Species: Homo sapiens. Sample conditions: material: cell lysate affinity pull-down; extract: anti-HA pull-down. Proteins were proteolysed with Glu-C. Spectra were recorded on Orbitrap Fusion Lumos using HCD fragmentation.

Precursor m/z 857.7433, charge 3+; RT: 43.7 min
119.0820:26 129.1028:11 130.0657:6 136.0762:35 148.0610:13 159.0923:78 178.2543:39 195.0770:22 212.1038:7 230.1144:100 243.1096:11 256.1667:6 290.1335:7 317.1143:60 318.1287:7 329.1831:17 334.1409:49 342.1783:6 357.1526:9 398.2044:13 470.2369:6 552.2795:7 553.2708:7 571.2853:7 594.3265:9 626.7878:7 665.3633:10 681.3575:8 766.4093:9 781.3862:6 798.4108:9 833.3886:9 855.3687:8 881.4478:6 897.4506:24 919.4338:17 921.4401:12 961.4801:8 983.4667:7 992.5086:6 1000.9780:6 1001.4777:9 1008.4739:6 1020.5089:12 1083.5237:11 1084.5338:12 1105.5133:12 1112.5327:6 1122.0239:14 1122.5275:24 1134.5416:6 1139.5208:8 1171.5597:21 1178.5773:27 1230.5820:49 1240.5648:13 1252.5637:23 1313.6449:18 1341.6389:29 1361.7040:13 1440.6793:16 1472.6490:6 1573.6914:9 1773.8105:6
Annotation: 230.1144 is b_2, 159.0923 is immonium W, 334.1409 is y_2, 136.0762 is immonium Y, 1122.5275 is y_20^2+ M+1, 1252.5637 is y_11, 1171.5597 is y_21^2+, 329.1831 is b_3, 1122.0239 is y_20^2+, 148.0610 is y_1, 243.1096 is internal-NQ, 357.1526 is internal-NQN, 833.3886 is y_7, 1573.6914 is y_14, 798.4108 is b_7, 1001.4777 is y_18^2+ M+1, 961.4801 is y_8, 212.1038 is b_2-18, 571.2853 is b_5, 290.1335 is internal-MW-28, 318.1287 is internal-MW, 626.7878 is y_11^2+, 553.2708 is b_5-18, 470.2369 is internal-QVNQ, 1773.8105 is y_16, 781.3862 is b_7-17, 1000.9780 is y_18^2+, 342.1783 is internal-QVN, 1472.6490 is y_13, 881.4478 is b_8-18
Call: TQVNQNITVTGYPGDKPVATMWE with a sodium ion in place of a proton (+21.982 Da) (unlocalised) 0.90
Protein match: Glutamyl endopeptidase (sspA, P0C1U8); Position in protein: 191-213; Taxon: Staphylococcus aureus